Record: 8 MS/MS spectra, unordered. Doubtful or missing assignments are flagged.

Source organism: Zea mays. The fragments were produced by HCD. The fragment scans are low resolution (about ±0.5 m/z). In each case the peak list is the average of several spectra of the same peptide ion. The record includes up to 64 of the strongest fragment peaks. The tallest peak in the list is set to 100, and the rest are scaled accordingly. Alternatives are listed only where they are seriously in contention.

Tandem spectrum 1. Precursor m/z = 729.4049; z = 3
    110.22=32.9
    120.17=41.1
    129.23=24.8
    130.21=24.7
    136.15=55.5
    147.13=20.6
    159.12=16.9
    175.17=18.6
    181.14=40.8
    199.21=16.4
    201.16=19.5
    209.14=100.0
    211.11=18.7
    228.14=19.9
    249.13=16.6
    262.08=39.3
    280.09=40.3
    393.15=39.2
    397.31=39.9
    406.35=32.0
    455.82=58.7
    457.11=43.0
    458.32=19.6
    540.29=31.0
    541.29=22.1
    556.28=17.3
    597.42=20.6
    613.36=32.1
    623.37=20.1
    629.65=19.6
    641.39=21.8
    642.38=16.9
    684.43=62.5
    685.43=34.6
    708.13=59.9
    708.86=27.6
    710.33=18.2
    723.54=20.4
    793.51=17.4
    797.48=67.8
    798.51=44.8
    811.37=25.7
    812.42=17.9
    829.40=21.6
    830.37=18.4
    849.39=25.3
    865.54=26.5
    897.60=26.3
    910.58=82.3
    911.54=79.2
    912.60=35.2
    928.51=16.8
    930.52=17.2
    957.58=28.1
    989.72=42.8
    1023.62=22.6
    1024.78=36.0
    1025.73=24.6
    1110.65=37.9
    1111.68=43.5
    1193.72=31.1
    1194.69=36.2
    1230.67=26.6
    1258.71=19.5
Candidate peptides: {"HAALFTSTVM[Oxidation]SLLLARPN[Deamidated]VK": 0.99}
Order not fixed by the main ion series: H1-A2, S7-T8, A15-R16, P17-V19
Assigned peaks:
    110.22=32.9 [imm H]
    120.17=41.1 [imm F]
    129.23=24.8 [none]
    130.21=24.7 [none]
    136.15=55.5 [none]
    147.13=20.6 [y1]
    159.12=16.9 [none]
    175.17=18.6 [none]
    181.14=40.8 [a2]
    199.21=16.4 [none]
    201.16=19.5 [none]
    209.14=100.0 [b2]
    211.11=18.7 [none]
    228.14=19.9 [y2-H2O]
    249.13=16.6 [none]
    262.08=39.3 [none]
    280.09=40.3 [b3]
    393.15=39.2 [b4]
    397.31=39.9 [none]
    406.35=32.0 [none]
    455.82=58.7 [none]
    457.11=43.0 [none]
    458.32=19.6 [y4]
    540.29=31.0 [b5]
    541.29=22.1 [none]
    556.28=17.3 [y10^2+]
    597.42=20.6 [y5-NH3]
    613.36=32.1 [none]
    623.37=20.1 [b6-H2O]
    629.65=19.6 [none]
    641.39=21.8 [b6]
    642.38=16.9 [none]
    684.43=62.5 [none]
    685.43=34.6 [y6]
    708.13=59.9 [none]
    708.86=27.6 [none]
    710.33=18.2 [b7-H2O]
    723.54=20.4 [prec-H2O^3+]
    793.51=17.4 [none]
    797.48=67.8 [none]
    798.51=44.8 [y7]
    811.37=25.7 [b8-H2O]
    812.42=17.9 [none]
    829.40=21.6 [b8]
    830.37=18.4 [none]
    849.39=25.3 [none]
    865.54=26.5 [none]
    897.60=26.3 [y16^2+]
    910.58=82.3 [none]
    911.54=79.2 [y8]
    912.60=35.2 [y8 13C]
    928.51=16.8 [b9]
    930.52=17.2 [none]
    957.58=28.1 [none]
    989.72=42.8 [y18^2+]
    1023.62=22.6 [none]
    1024.78=36.0 [y9]
    1025.73=24.6 [y9 13C]
    1110.65=37.9 [none]
    1111.68=43.5 [y10]
    1193.72=31.1 [none]
    1194.69=36.2 [none]
    1230.67=26.6 [none]
    1258.71=19.5 [y11]

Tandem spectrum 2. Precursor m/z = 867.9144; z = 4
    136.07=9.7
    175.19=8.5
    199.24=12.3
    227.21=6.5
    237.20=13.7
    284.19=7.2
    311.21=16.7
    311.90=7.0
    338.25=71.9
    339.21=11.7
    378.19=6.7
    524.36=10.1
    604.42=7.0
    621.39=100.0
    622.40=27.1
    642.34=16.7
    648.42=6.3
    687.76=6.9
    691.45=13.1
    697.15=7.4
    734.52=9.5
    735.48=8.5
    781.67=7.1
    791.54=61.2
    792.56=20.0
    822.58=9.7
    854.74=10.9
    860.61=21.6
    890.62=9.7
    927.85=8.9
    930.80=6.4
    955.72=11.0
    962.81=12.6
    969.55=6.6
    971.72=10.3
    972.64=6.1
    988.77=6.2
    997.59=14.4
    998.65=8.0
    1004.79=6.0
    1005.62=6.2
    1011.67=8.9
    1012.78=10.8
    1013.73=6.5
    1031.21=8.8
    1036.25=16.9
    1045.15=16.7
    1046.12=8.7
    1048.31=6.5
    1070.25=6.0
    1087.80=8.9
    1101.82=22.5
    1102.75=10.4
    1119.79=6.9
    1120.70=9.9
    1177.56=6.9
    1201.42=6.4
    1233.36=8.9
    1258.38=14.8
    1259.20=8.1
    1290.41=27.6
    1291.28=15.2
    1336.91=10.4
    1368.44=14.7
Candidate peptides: {"ILDFFSHHPESLHM[Oxidation]FSFLFDDVGIPADYR": 0.99}
Order not fixed by the main ion series: D3-H8, P9-M14, A26-D27
Assigned peaks:
    136.07=9.7 [imm Y]
    175.19=8.5 [y1]
    199.24=12.3 [a2]
    227.21=6.5 [b2]
    237.20=13.7 [none]
    284.19=7.2 [none]
    311.21=16.7 [y5^2+]
    311.90=7.0 [none]
    338.25=71.9 [y2]
    339.21=11.7 [none]
    378.19=6.7 [none]
    524.36=10.1 [y4]
    604.42=7.0 [y5-NH3]
    621.39=100.0 [y5]
    622.40=27.1 [y5 13C]
    642.34=16.7 [none]
    648.42=6.3 [none]
    687.76=6.9 [none]
    691.45=13.1 [none]
    697.15=7.4 [none]
    734.52=9.5 [y6]
    735.48=8.5 [none]
    781.67=7.1 [none]
    791.54=61.2 [y7]
    792.56=20.0 [y7 13C]
    822.58=9.7 [none]
    854.74=10.9 [b14^2+]
    860.61=21.6 [b7 or b21^3+]
    890.62=9.7 [y8]
    927.85=8.9 [b15^2+]
    930.80=6.4 [none]
    955.72=11.0 [none]
    962.81=12.6 [b16-H2O^2+]
    969.55=6.6 [a8]
    971.72=10.3 [b16^2+]
    972.64=6.1 [none]
    988.77=6.2 [none]
    997.59=14.4 [b8]
    998.65=8.0 [b8 13C]
    1004.79=6.0 [none]
    1005.62=6.2 [y9]
    1011.67=8.9 [none]
    1012.78=10.8 [none]
    1013.73=6.5 [none]
    1031.21=8.8 [none]
    1036.25=16.9 [b17-H2O^2+]
    1045.15=16.7 [b17^2+]
    1046.12=8.7 [none]
    1048.31=6.5 [none]
    1070.25=6.0 [none]
    1087.80=8.9 [none]
    1101.82=22.5 [b18^2+]
    1102.75=10.4 [none]
    1119.79=6.9 [none]
    1120.70=9.9 [y10]
    1177.56=6.9 [none]
    1201.42=6.4 [none]
    1233.36=8.9 [none]
    1258.38=14.8 [none]
    1259.20=8.1 [none]
    1290.41=27.6 [b21^2+]
    1291.28=15.2 [none]
    1336.91=10.4 [none]
    1368.44=14.7 [b23^2+]

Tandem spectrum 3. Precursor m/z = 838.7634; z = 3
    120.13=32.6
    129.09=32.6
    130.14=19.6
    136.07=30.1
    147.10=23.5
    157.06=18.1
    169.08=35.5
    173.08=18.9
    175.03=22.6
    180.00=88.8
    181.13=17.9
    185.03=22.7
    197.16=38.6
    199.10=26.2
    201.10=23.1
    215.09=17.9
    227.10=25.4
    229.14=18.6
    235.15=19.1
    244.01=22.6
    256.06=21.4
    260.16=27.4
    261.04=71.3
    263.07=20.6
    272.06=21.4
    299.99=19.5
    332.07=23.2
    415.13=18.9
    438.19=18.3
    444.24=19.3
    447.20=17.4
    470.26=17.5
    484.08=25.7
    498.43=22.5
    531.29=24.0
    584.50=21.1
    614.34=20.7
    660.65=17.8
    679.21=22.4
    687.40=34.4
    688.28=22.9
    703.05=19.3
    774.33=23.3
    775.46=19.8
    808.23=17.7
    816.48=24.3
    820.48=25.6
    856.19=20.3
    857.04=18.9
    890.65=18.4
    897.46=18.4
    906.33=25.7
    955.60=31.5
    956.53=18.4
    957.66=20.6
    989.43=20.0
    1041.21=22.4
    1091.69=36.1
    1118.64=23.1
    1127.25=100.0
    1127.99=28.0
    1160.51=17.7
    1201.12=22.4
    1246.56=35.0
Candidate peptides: {"IM[Oxidation]ATN[Deamidated]GVVHQTVSDDLEGVSAILK": 0.70, "IM[Oxidation]ATNGVVHQ[Deamidated]TVSDDLEGVSAILK": 0.30}
The peaks do not settle the modification site.
Assigned peaks for the first candidate:
    120.13=32.6 [none]
    129.09=32.6 [y1-H2O]
    130.14=19.6 [none]
    136.07=30.1 [none]
    147.10=23.5 [y1]
    157.06=18.1 [none]
    169.08=35.5 [none]
    173.08=18.9 [none]
    175.03=22.6 [none]
    180.00=88.8 [none]
    181.13=17.9 [none]
    185.03=22.7 [none]
    197.16=38.6 [none]
    199.10=26.2 [none]
    201.10=23.1 [none]
    215.09=17.9 [none]
    227.10=25.4 [none]
    229.14=18.6 [none]
    235.15=19.1 [none]
    244.01=22.6 [none]
    256.06=21.4 [none]
    260.16=27.4 [y2]
    261.04=71.3 [b2]
    263.07=20.6 [none]
    272.06=21.4 [none]
    299.99=19.5 [none]
    332.07=23.2 [b3]
    415.13=18.9 [b4-H2O]
    438.19=18.3 [none]
    444.24=19.3 [y4]
    447.20=17.4 [none]
    470.26=17.5 [none]
    484.08=25.7 [none]
    498.43=22.5 [none]
    531.29=24.0 [y5]
    584.50=21.1 [none]
    614.34=20.7 [none]
    660.65=17.8 [none]
    679.21=22.4 [none]
    687.40=34.4 [y7]
    688.28=22.9 [none]
    703.05=19.3 [none]
    774.33=23.3 [none]
    775.46=19.8 [none]
    808.23=17.7 [none]
    816.48=24.3 [y8]
    820.48=25.6 [none]
    856.19=20.3 [none]
    857.04=18.9 [none]
    890.65=18.4 [none]
    897.46=18.4 [none]
    906.33=25.7 [none]
    955.60=31.5 [y18^2+]
    956.53=18.4 [none]
    957.66=20.6 [none]
    989.43=20.0 [none]
    1041.21=22.4 [none]
    1091.69=36.1 [y21^2+]
    1118.64=23.1 [y22-H2O^2+]
    1127.25=100.0 [none]
    1127.99=28.0 [b22^2+ or y22^2+]
    1160.51=17.7 [none]
    1201.12=22.4 [y23^2+]
    1246.56=35.0 [y12]

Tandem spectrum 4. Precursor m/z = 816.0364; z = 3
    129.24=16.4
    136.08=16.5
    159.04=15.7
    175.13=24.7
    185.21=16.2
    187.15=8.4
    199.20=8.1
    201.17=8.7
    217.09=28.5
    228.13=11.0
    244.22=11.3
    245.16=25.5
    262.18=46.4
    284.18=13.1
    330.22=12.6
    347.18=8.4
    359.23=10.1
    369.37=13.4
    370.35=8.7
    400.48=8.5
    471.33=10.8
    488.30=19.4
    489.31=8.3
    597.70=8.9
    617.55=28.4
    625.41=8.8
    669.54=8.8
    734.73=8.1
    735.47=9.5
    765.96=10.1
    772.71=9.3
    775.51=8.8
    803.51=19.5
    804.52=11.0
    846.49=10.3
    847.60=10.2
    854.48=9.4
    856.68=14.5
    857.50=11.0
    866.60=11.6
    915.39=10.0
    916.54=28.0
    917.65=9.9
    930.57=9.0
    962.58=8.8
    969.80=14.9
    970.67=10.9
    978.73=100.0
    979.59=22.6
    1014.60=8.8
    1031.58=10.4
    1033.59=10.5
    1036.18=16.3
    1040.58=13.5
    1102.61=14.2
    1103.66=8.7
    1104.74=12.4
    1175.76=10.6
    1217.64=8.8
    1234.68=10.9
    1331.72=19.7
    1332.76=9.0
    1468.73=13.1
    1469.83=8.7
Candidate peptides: {"FNLDPFNEHN[Deamidated]DADLWEALER": 0.95}
Order not fixed by the main ion series: F1-N2, L3-D4, F6-E8, H9-N10, A17-E19
Assigned peaks:
    129.24=16.4 [none]
    136.08=16.5 [none]
    159.04=15.7 [imm W]
    175.13=24.7 [y1]
    185.21=16.2 [none]
    187.15=8.4 [none]
    199.20=8.1 [none]
    201.17=8.7 [none]
    217.09=28.5 [none]
    228.13=11.0 [none]
    244.22=11.3 [none]
    245.16=25.5 [none]
    262.18=46.4 [b2]
    284.18=13.1 [none]
    330.22=12.6 [none]
    347.18=8.4 [a3]
    359.23=10.1 [none]
    369.37=13.4 [none]
    370.35=8.7 [none]
    400.48=8.5 [none]
    471.33=10.8 [y4-NH3]
    488.30=19.4 [y4]
    489.31=8.3 [y4 13C]
    597.70=8.9 [none]
    617.55=28.4 [none]
    625.41=8.8 [none]
    669.54=8.8 [none]
    734.73=8.1 [none]
    735.47=9.5 [y12^2+]
    765.96=10.1 [b13^2+]
    772.71=9.3 [none]
    775.51=8.8 [none]
    803.51=19.5 [y6]
    804.52=11.0 [y6 13C]
    846.49=10.3 [none]
    847.60=10.2 [none]
    854.48=9.4 [none]
    856.68=14.5 [none]
    857.50=11.0 [none]
    866.60=11.6 [none]
    915.39=10.0 [b15^2+]
    916.54=28.0 [y7]
    917.65=9.9 [y7 13C]
    930.57=9.0 [y15^2+]
    962.58=8.8 [none]
    969.80=14.9 [none]
    970.67=10.9 [none]
    978.73=100.0 [y16^2+]
    979.59=22.6 [none]
    1014.60=8.8 [none]
    1031.58=10.4 [y8]
    1033.59=10.5 [none]
    1036.18=16.3 [none]
    1040.58=13.5 [none]
    1102.61=14.2 [y9]
    1103.66=8.7 [y9 13C]
    1104.74=12.4 [none]
    1175.76=10.6 [none]
    1217.64=8.8 [y10]
    1234.68=10.9 [none]
    1331.72=19.7 [none]
    1332.76=9.0 [none]
    1468.73=13.1 [none]
    1469.83=8.7 [none]

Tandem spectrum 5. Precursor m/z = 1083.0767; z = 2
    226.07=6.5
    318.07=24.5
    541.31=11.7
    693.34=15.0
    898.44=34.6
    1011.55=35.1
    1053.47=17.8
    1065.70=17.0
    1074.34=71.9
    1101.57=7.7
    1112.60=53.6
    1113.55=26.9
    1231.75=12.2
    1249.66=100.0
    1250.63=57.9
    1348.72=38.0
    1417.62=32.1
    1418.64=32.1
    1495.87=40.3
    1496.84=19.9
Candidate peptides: {"GAASGPTQFVHTLNATAVAVPR": 0.90}
Order not fixed by the main ion series: G1-Q8, N14-A17, V18-R22
Assigned peaks:
    226.07=6.5 [none]
    318.07=24.5 [none]
    541.31=11.7 [y5]
    693.34=15.0 [none]
    898.44=34.6 [y9]
    1011.55=35.1 [y10]
    1053.47=17.8 [b11]
    1065.70=17.0 [none]
    1074.34=71.9 [prec-H2O^2+]
    1101.57=7.7 [none]
    1112.60=53.6 [y11]
    1113.55=26.9 [y11 13C]
    1231.75=12.2 [y12-H2O]
    1249.66=100.0 [y12]
    1250.63=57.9 [y12 13C]
    1348.72=38.0 [y13]
    1417.62=32.1 [none]
    1418.64=32.1 [none]
    1495.87=40.3 [y14]
    1496.84=19.9 [y14 13C]

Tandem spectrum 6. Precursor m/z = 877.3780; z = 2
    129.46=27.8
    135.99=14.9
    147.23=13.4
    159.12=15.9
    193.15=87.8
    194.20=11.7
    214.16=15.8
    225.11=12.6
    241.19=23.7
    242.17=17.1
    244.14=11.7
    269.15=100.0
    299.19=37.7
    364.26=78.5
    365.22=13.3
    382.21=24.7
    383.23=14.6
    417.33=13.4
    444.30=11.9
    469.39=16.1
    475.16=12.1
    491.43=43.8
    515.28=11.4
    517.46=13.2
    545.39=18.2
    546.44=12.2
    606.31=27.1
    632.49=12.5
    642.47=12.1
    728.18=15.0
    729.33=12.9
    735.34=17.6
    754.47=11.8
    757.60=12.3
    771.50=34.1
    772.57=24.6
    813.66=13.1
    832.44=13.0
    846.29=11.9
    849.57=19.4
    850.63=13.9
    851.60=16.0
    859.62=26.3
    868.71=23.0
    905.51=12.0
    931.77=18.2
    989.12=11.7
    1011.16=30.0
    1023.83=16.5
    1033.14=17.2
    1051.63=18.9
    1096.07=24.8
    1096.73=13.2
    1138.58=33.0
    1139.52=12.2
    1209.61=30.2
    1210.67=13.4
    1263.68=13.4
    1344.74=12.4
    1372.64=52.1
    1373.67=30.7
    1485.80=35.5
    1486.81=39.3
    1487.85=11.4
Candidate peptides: {"HMIYASSDQDDWGTK": 0.99}
Order not fixed by the main ion series: H1-M2, S7-D8, Q9-D10, W12-T14
Assigned peaks:
    129.46=27.8 [none]
    135.99=14.9 [imm Y]
    147.23=13.4 [y1]
    159.12=15.9 [imm W]
    193.15=87.8 [none]
    194.20=11.7 [none]
    214.16=15.8 [none]
    225.11=12.6 [none]
    241.19=23.7 [a2]
    242.17=17.1 [none]
    244.14=11.7 [none]
    269.15=100.0 [b2]
    299.19=37.7 [none]
    364.26=78.5 [b3-H2O]
    365.22=13.3 [b3-H2O 13C]
    382.21=24.7 [b3]
    383.23=14.6 [none]
    417.33=13.4 [none]
    444.30=11.9 [none]
    469.39=16.1 [none]
    475.16=12.1 [none]
    491.43=43.8 [y4]
    515.28=11.4 [none]
    517.46=13.2 [none]
    545.39=18.2 [b4]
    546.44=12.2 [none]
    606.31=27.1 [y5]
    632.49=12.5 [b11^2+]
    642.47=12.1 [none]
    728.18=15.0 [none]
    729.33=12.9 [none]
    735.34=17.6 [none]
    754.47=11.8 [none]
    757.60=12.3 [none]
    771.50=34.1 [none]
    772.57=24.6 [none]
    813.66=13.1 [none]
    832.44=13.0 [y7-NH3]
    846.29=11.9 [none]
    849.57=19.4 [y7]
    850.63=13.9 [none]
    851.60=16.0 [none]
    859.62=26.3 [none]
    868.71=23.0 [prec-H2O^2+]
    905.51=12.0 [b8]
    931.77=18.2 [none]
    989.12=11.7 [none]
    1011.16=30.0 [none]
    1023.83=16.5 [none]
    1033.14=17.2 [none]
    1051.63=18.9 [y9]
    1096.07=24.8 [none]
    1096.73=13.2 [none]
    1138.58=33.0 [y10]
    1139.52=12.2 [y10 13C]
    1209.61=30.2 [y11]
    1210.67=13.4 [y11 13C]
    1263.68=13.4 [b11]
    1344.74=12.4 [none]
    1372.64=52.1 [y12]
    1373.67=30.7 [y12 13C]
    1485.80=35.5 [y13]
    1486.81=39.3 [y13 13C]
    1487.85=11.4 [none]

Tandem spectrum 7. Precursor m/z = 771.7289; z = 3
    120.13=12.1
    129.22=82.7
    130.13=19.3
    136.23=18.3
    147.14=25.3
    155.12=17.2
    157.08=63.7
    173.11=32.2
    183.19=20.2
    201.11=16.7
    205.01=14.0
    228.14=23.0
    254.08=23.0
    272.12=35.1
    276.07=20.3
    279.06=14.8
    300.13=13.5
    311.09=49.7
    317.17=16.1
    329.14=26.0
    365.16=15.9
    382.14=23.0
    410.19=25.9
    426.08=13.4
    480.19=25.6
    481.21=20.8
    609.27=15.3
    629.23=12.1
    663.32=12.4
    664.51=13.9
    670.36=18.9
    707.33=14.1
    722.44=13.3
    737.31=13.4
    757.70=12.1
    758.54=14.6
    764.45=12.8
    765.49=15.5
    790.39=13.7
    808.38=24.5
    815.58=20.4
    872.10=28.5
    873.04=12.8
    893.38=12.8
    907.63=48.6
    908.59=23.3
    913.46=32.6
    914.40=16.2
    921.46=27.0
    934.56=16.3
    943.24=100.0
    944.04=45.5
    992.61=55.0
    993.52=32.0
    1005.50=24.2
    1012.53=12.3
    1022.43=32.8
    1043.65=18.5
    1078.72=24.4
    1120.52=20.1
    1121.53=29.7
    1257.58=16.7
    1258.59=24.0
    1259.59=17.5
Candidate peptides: {"GVATVAALDADAHQ[Deamidated]ALAQEYGIK": 0.99}
Order not fixed by the main ion series: G1-V2, A7-D9, A10-A12, G21-I22
Assigned peaks:
    120.13=12.1 [none]
    129.22=82.7 [none]
    130.13=19.3 [none]
    136.23=18.3 [none]
    147.14=25.3 [y1]
    155.12=17.2 [none]
    157.08=63.7 [b2]
    173.11=32.2 [none]
    183.19=20.2 [none]
    201.11=16.7 [none]
    205.01=14.0 [none]
    228.14=23.0 [b3]
    254.08=23.0 [none]
    272.12=35.1 [none]
    276.07=20.3 [none]
    279.06=14.8 [none]
    300.13=13.5 [y3-NH3]
    311.09=49.7 [b4-H2O]
    317.17=16.1 [y3]
    329.14=26.0 [b4]
    365.16=15.9 [none]
    382.14=23.0 [none]
    410.19=25.9 [b5-H2O]
    426.08=13.4 [none]
    480.19=25.6 [y4]
    481.21=20.8 [none]
    609.27=15.3 [y5]
    629.23=12.1 [none]
    663.32=12.4 [none]
    664.51=13.9 [none]
    670.36=18.9 [none]
    707.33=14.1 [none]
    722.44=13.3 [none]
    737.31=13.4 [y6]
    757.70=12.1 [none]
    758.54=14.6 [y14^2+]
    764.45=12.8 [none]
    765.49=15.5 [none]
    790.39=13.7 [y7-H2O]
    808.38=24.5 [y7]
    815.58=20.4 [none]
    872.10=28.5 [none]
    873.04=12.8 [none]
    893.38=12.8 [none]
    907.63=48.6 [y17^2+]
    908.59=23.3 [none]
    913.46=32.6 [none]
    914.40=16.2 [none]
    921.46=27.0 [y8]
    934.56=16.3 [y18-H2O^2+]
    943.24=100.0 [y18^2+]
    944.04=45.5 [none]
    992.61=55.0 [y9]
    993.52=32.0 [y9 13C]
    1005.50=24.2 [none]
    1012.53=12.3 [none]
    1022.43=32.8 [none]
    1043.65=18.5 [y20^2+]
    1078.72=24.4 [none]
    1120.52=20.1 [none]
    1121.53=29.7 [y10]
    1257.58=16.7 [none]
    1258.59=24.0 [y11]
    1259.59=17.5 [y11 13C]

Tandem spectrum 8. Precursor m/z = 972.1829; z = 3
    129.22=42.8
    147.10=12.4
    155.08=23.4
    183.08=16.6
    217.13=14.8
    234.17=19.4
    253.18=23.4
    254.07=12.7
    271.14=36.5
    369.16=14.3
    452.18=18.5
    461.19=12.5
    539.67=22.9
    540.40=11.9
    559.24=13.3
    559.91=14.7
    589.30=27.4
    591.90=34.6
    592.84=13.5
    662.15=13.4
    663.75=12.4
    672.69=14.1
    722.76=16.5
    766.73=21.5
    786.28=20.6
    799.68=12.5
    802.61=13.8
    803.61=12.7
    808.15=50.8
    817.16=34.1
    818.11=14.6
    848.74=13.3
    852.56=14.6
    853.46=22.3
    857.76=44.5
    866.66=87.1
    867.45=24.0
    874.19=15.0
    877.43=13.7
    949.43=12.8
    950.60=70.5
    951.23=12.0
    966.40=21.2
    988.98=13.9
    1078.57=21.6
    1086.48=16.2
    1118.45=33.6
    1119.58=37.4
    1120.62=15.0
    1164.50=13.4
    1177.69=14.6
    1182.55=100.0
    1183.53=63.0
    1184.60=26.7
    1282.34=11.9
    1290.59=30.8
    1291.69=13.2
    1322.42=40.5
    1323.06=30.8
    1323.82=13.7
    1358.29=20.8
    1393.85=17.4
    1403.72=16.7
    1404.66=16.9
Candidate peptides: {"KAAPVTAARPDVPLGSTVPFTTM[Oxidation]Q[Deamidated]GAVSK": 0.99}
Order not fixed by the main ion series: P4-D11, P13-G15, V18-P19, M23-Q24, G25-V27
Assigned peaks:
    129.22=42.8 [y1-H2O]
    147.10=12.4 [y1]
    155.08=23.4 [none]
    183.08=16.6 [b2-NH3]
    217.13=14.8 [y2-NH3]
    234.17=19.4 [y2]
    253.18=23.4 [b3-H2O]
    254.07=12.7 [none]
    271.14=36.5 [b3]
    369.16=14.3 [y7^2+]
    452.18=18.5 [none]
    461.19=12.5 [y5]
    539.67=22.9 [none]
    540.40=11.9 [none]
    559.24=13.3 [none]
    559.91=14.7 [none]
    589.30=27.4 [b12^2+]
    591.90=34.6 [none]
    592.84=13.5 [none]
    662.15=13.4 [none]
    663.75=12.4 [none]
    672.69=14.1 [none]
    722.76=16.5 [b15^2+]
    766.73=21.5 [b16^2+]
    786.28=20.6 [none]
    799.68=12.5 [none]
    802.61=13.8 [none]
    803.61=12.7 [none]
    808.15=50.8 [b17-H2O^2+]
    817.16=34.1 [b17^2+]
    818.11=14.6 [none]
    848.74=13.3 [none]
    852.56=14.6 [none]
    853.46=22.3 [none]
    857.76=44.5 [none]
    866.66=87.1 [b18^2+ or b9]
    867.45=24.0 [none]
    874.19=15.0 [none]
    877.43=13.7 [none]
    949.43=12.8 [none]
    950.60=70.5 [none]
    951.23=12.0 [none]
    966.40=21.2 [prec-H2O^3+]
    988.98=13.9 [b20^2+]
    1078.57=21.6 [b11]
    1086.48=16.2 [y10]
    1118.45=33.6 [none]
    1119.58=37.4 [none]
    1120.62=15.0 [none]
    1164.50=13.4 [none]
    1177.69=14.6 [b12]
    1182.55=100.0 [none]
    1183.53=63.0 [none]
    1184.60=26.7 [none]
    1282.34=11.9 [none]
    1290.59=30.8 [none]
    1291.69=13.2 [none]
    1322.42=40.5 [y26^2+]
    1323.06=30.8 [none]
    1323.82=13.7 [none]
    1358.29=20.8 [y27^2+]
    1393.85=17.4 [y28^2+]
    1403.72=16.7 [none]
    1404.66=16.9 [none]